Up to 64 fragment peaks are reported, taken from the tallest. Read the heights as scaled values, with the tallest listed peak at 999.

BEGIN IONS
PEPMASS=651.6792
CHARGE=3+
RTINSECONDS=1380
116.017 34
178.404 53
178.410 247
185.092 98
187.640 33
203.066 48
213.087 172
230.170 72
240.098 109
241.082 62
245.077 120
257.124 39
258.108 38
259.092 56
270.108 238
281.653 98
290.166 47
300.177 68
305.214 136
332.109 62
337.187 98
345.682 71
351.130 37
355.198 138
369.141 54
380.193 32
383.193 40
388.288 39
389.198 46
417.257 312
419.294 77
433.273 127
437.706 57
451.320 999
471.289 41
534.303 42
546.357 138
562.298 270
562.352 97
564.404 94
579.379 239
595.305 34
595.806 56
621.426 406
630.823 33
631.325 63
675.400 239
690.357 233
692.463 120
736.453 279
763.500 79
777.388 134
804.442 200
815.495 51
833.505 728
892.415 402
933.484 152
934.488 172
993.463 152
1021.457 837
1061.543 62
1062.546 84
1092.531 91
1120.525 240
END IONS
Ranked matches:
1. [+304.2071]-PC[+57.0215]QSDEVPDGIK[+304.2071] (almost certain)
Formula: C71[13C]14H139N17[15N]4O28S
Cleavages seen: 10 of 11
Taxon: Homo sapiens
Measured neutral mass: 1952.016 Da
Residues the ladder does not order: P1-C2
Interpreted peaks: 451.320 is y(1); 564.404 is y(2); 621.426 is y(3); 736.453 is y(4); 833.505 is y(5); 417.257 is y(5)^2; 562.298 is b(2); 690.357 is b(3); 777.388 is b(4); 892.415 is b(5); 1021.457 is b(6); 1120.525 is b(7); 815.495 is y(5)-18; 534.303 is a(2); 993.463 is a(6); 1092.531 is a(7); 185.092 is internal PD-28; 203.066 is internal SD; 213.087 is internal PD; 245.077 is internal DE; 270.108 is internal PDG; 332.109 is internal SDE; 383.193 is internal PDGI; 305.214 is whole tag

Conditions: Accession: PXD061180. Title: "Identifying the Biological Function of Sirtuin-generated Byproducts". The biological source of the sample is Homo sapiens. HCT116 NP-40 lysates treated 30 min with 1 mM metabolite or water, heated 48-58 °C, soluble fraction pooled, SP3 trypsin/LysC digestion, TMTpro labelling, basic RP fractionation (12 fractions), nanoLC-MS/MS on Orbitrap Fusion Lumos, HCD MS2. Conditions of this sample: strain: HCT116; material: cell lysate; extract: soluble fraction after 48-58 °C heat gradient; multiplexed treatments: water control, O-acetyl-ADP-ribose, ADP-ribose, nicotinamide, NAD, AMP (1 mM each). Enzyme: trypsin. Recorded with HCD fragmentation (instrument: Orbitrap Fusion Lumos).